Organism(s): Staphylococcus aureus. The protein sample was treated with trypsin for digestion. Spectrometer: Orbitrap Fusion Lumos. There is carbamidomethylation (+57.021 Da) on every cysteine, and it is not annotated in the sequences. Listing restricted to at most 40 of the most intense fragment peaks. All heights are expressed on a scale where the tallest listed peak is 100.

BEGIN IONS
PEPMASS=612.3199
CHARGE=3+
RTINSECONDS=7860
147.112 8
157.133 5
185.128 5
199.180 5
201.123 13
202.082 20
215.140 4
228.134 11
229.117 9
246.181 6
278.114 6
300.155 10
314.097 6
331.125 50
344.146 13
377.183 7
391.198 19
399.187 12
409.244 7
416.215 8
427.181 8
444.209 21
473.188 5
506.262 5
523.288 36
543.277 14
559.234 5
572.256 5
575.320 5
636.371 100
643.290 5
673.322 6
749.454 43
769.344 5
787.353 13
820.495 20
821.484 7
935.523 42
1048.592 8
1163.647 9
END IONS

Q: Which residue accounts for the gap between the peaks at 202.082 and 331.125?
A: Delta = 129.043; match: glutamate (E) (residue mass 129.043).

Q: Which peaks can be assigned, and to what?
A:
147.112,y(1)
157.133,internal AI-CO
185.128,internal AI
201.123,internal VE-CO
202.082,b(2)
228.134,internal IN
229.117,internal VE
246.181,y(2)
278.114,internal NY
300.155,internal LDA
314.097,b(3)-NH3
331.125,b(3)
344.146,internal VED
377.183,internal NYV
391.198,internal INY
409.244,y(3)
416.215,a(4)
427.181,b(4)-NH3
444.209,b(4)
473.188,internal EDLD
506.262,y(4)-NH3
523.288,y(4)
543.277,b(5)
636.371,y(5)
749.454,y(6)
769.344,b(7)-H2O
787.353,b(7)
820.495,y(7)
935.523,y(8)
1048.592,y(9)

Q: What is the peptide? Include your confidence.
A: SNEIVEDLDAIINYVK
Conf.: 0.99

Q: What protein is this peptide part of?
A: Alpha/beta fold hydrolase (GO814_02980, U5NYY0), residues 77 to 92.

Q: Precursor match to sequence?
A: Theory gives m/z 612.3193; the error is then +1.0 ppm.

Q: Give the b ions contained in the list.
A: b2, b3, b4, b5 and b7.

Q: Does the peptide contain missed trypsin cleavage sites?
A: No site was missed.